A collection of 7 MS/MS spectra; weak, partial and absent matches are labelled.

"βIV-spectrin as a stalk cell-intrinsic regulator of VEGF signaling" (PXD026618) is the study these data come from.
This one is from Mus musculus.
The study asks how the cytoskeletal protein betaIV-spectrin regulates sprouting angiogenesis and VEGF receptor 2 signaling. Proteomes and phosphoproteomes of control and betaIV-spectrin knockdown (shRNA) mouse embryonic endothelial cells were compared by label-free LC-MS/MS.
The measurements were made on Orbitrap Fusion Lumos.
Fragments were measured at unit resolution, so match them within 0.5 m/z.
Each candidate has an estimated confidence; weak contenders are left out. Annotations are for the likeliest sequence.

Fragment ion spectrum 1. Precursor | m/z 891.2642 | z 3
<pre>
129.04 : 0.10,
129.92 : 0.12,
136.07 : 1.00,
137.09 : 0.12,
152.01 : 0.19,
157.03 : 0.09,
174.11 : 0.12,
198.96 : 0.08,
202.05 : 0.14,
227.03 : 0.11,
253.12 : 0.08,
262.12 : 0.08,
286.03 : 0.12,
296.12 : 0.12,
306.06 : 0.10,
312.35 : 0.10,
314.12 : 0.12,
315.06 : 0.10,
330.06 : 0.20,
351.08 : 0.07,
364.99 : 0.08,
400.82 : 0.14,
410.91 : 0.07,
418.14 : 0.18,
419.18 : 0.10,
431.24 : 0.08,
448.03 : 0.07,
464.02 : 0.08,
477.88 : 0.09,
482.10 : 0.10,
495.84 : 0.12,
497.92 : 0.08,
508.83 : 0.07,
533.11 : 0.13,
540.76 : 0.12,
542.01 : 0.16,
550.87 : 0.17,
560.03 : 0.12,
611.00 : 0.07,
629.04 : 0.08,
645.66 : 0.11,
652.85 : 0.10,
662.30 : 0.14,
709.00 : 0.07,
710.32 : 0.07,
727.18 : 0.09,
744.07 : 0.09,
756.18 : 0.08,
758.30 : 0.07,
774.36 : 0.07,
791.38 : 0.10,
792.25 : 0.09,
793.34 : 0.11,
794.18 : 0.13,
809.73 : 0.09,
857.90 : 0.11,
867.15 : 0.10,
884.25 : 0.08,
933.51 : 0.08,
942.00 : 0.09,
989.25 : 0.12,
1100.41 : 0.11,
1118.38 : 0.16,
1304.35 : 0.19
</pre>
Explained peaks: y2+ +DK (262.12), y3+ +R (418.14), y4+ +D (533.11), y5+ +E (662.30), y6+ +E (791.38), b2+ +NS (202.05), b4+ +ES(+79.97) (497.92), b13++ (793.34), y1-H2O+ (129.04), y6-NH3+ (774.36), y8-H3PO4+ (989.25), y9-H3PO4+ (1118.38), y11-H3PO4++ (652.85), y12-H3PO4++ (710.32), y15-H3PO4+++ (611.00), b3-NH3+ (314.12), b6-NH3+ (727.18), a2+ (174.11), b6+ or b13-H3PO4++ (744.07)
Candidate sequences:
#1 NSES(+79.97)DMDS(+79.97)EDGEES(+79.97)EEEDRDK: 0.80
#2 NS(+79.97)ESDMDS(+79.97)EDGEES(+79.97)EEEDRDK: 0.10
#3 NS(+79.97)ES(+79.97)DMDSEDGEES(+79.97)EEEDRDK: 0.10

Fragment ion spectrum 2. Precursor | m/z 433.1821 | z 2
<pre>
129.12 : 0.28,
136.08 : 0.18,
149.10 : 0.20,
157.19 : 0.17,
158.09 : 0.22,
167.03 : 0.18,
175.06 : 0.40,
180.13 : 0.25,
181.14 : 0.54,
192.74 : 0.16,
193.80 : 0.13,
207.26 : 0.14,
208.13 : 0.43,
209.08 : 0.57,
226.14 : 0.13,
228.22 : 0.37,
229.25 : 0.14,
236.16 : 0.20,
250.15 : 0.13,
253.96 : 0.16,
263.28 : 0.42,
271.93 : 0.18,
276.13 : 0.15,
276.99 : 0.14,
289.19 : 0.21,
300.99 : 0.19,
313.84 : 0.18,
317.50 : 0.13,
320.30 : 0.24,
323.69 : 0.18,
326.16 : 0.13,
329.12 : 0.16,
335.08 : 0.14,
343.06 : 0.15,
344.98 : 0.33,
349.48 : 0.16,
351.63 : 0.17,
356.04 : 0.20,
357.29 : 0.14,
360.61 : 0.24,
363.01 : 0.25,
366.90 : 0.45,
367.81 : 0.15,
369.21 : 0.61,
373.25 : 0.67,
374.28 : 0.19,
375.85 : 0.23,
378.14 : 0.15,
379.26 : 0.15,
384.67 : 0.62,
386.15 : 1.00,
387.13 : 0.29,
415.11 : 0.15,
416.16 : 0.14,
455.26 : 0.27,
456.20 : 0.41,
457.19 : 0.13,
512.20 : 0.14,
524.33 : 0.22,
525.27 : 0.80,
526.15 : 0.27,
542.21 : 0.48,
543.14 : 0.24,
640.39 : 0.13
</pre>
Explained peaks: y1+ +R (175.06), y3+ +GG (289.19), y4+ +P (386.15), y6+ +SS(+79.97) (640.39), y7++ +P (369.21), b2+ +GA (129.12), b3+ +P (226.14), y5-H3PO4+ (455.26), y5-H3PO4++ (228.22), y6-H3PO4+ (542.21), b3-H2O+ (208.13), p-H3PO4++ (384.67), y4+ isotope (387.13)
Candidate sequences:
#1 GAPSS(+79.97)PGGR: 0.80
#2 GAPS(+79.97)SPGGR: 0.20

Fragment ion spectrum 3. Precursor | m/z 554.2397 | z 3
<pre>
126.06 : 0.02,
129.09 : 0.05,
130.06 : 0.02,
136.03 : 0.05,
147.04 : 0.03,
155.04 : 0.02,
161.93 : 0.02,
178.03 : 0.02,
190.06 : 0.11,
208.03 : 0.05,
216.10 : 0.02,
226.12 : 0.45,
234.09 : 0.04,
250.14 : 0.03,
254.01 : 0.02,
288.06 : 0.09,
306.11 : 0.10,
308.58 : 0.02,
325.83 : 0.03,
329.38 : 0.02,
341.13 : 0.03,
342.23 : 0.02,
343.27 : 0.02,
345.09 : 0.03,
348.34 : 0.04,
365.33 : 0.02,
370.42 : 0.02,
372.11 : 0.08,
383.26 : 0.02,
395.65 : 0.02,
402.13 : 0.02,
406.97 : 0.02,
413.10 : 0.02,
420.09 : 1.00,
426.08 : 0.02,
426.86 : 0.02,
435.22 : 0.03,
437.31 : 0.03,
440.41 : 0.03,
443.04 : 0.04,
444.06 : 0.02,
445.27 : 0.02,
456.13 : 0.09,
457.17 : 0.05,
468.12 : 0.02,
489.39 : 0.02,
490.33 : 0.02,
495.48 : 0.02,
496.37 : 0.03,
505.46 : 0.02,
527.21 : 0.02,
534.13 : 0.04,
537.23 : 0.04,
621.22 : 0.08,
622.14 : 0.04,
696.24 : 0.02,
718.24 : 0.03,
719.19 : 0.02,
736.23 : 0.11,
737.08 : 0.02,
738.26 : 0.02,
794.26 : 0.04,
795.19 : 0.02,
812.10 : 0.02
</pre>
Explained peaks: nothing assigned
Candidate sequences: no confident match

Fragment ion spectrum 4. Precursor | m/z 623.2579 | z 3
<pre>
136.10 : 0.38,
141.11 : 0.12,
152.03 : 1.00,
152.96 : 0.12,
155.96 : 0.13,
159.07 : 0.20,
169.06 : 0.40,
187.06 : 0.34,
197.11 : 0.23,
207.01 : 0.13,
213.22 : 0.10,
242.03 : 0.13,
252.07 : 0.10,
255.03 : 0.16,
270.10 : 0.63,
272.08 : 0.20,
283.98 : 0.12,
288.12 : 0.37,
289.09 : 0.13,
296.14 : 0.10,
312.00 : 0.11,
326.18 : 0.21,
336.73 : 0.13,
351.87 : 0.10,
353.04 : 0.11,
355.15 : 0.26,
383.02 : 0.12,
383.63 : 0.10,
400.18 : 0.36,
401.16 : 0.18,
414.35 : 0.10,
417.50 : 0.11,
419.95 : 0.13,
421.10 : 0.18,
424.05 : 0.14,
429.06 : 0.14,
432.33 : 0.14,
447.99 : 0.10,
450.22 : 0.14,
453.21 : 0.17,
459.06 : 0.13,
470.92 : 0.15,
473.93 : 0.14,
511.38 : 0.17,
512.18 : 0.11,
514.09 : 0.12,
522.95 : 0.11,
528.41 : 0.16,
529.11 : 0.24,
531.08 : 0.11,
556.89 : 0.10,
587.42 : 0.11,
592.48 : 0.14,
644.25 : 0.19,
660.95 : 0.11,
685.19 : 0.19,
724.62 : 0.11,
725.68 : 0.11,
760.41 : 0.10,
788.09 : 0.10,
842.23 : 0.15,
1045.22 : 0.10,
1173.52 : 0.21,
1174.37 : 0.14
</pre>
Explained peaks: y2+ +PR (272.08), y4+ +GA (400.18), y5+ +E (529.11), y6+ +D (644.25), y8++ +T(+79.97)D (470.92), y9++ +D (528.41), b2+ +DA (187.06), b3+ +T (288.12), y3-NH3+ (326.18), y11-H3PO4++ (587.42), b2-H2O+ (169.06), b3-H2O+ (270.10), a2+ (159.07)
Candidate sequences:
#1 DATIPVESDT(+79.97)DDEGAPR: 0.80
#2 DATIPVES(+79.97)DTDDEGAPR: 0.20

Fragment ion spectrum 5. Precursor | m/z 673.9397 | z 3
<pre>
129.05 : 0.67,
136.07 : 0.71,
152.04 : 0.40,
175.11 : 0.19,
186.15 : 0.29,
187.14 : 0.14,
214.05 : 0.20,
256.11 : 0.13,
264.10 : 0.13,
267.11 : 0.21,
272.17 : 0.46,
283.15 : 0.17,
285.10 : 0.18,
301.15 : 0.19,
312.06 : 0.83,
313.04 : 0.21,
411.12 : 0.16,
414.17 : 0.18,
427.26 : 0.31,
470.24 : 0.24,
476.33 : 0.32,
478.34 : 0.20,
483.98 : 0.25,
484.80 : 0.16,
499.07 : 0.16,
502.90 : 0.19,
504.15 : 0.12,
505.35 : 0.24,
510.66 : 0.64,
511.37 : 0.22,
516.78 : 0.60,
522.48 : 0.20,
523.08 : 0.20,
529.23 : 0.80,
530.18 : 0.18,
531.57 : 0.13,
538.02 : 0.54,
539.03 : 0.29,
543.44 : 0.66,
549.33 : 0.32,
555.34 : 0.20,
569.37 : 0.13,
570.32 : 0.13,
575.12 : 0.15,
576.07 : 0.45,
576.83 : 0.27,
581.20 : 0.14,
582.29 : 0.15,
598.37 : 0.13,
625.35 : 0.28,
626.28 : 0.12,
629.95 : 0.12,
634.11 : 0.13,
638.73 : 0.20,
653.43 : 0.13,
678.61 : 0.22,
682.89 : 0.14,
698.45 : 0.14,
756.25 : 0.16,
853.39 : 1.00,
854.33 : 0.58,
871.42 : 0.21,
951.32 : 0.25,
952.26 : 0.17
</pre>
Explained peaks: y1+ +R (175.11), y4+ +PQE (529.23), y8+ (951.32), y8++ (476.33), y12++ (682.89), b3+ +SGS(+79.97) (312.06), y3-H2O+ (414.17), y5-H3PO4+ (598.37), y7-H3PO4+ (756.25), y8-H3PO4+ (853.39), y13-H3PO4++ (698.45), b3-H3PO4+ (214.05), b4-H3PO4+ (301.15), y4+ isotope (530.18), y8+ isotope (952.26)
Candidate sequences:
#1 SGS(+79.97)SQELDGKPSAS(+79.97)PQER: 0.45
#2 S(+79.97)GSSQELDGKPSAS(+79.97)PQER: 0.30
#3 SGSS(+79.97)QELDGKPSAS(+79.97)PQER: 0.20

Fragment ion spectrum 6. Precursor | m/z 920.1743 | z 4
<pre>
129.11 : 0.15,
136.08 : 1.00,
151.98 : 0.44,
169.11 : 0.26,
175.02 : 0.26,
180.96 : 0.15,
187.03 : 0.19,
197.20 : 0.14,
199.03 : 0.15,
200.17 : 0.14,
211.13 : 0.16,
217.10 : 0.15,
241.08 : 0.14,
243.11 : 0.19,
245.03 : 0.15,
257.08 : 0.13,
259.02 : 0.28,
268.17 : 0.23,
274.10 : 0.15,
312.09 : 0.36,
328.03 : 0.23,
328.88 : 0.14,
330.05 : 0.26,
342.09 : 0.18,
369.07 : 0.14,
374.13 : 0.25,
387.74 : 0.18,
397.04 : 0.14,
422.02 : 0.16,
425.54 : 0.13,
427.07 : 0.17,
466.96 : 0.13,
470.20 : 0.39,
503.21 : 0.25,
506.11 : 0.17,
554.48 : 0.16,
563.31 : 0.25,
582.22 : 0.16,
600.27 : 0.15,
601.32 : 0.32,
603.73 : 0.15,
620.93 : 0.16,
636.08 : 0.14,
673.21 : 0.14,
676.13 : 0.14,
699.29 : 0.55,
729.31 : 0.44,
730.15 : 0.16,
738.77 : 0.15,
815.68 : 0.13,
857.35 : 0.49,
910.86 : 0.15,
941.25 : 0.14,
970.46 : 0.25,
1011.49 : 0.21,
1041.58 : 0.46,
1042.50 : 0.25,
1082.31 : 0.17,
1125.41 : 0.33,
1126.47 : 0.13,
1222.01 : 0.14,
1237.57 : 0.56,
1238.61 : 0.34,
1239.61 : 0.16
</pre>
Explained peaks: nothing assigned
Candidate sequences: no reliable match

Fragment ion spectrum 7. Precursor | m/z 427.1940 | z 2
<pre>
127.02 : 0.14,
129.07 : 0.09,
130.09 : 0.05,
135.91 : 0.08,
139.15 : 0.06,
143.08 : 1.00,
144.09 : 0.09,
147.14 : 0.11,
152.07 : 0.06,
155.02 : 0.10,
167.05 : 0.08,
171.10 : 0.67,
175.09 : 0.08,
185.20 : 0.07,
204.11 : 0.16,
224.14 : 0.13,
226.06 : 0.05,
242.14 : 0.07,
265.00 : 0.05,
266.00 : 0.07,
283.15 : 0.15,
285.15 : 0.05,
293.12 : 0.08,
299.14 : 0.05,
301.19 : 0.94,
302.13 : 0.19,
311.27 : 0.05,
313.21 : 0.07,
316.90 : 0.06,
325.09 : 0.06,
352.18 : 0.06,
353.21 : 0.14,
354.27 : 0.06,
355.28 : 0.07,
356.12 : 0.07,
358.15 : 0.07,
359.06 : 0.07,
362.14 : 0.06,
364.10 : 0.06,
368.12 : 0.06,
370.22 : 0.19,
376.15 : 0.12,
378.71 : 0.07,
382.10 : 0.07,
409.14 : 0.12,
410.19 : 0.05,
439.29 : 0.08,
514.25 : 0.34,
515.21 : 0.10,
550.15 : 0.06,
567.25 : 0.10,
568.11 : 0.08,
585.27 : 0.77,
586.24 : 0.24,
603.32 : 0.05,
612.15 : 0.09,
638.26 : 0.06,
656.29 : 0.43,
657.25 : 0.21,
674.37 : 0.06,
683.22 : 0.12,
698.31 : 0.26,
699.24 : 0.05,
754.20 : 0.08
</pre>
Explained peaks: y1+ +K (147.14), y2+ +G (204.11), y3+ +P (301.19), y6+ +SGS(+79.97) (612.15), y7+ +A (683.22), b2+ +VA (171.10), b3+ +A (242.14), y1-H2O+ (129.07), y3-H2O+ (283.15), y4-H3PO4+ (370.22), y6-H3PO4+ (514.25), y7-H3PO4+ (585.27), y7-H3PO4++ (293.12), y8-H3PO4+ (656.29), b3-H2O+ (224.14), b5-H2O+ (368.12), a2+ (143.08), a5+ (358.15), y6-H3PO4+ isotope (515.21), y7-H3PO4+ isotope (586.24), y8-H3PO4+ isotope (657.25)
Candidate sequences:
#1 VAASGS(+79.97)PGK: 0.55
#2 VAAS(+79.97)GSPGK: 0.45